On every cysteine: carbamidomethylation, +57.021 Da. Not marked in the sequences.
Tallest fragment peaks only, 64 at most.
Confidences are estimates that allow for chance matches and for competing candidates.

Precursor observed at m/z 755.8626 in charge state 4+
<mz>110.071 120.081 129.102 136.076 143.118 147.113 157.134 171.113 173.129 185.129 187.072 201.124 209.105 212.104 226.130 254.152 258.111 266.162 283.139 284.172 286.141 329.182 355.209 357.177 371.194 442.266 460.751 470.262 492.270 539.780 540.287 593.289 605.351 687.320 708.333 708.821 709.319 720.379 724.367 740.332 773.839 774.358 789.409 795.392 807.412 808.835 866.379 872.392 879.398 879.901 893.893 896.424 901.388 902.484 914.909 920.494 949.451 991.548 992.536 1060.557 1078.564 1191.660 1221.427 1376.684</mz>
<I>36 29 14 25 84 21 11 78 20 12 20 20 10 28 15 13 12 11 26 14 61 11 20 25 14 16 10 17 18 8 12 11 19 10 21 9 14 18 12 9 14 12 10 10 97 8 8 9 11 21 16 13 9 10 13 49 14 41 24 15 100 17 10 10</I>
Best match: no peptide assigned
Measured neutral mass: 3019.421 Da

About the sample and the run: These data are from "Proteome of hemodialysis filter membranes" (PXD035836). The sample was obtained from Homo sapiens. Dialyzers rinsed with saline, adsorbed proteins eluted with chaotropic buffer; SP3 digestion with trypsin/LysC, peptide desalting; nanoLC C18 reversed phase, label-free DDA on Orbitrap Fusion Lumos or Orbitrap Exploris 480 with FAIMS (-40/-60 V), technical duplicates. Cleavage enzyme: trypsin. Fragmentation was carried out by HCD.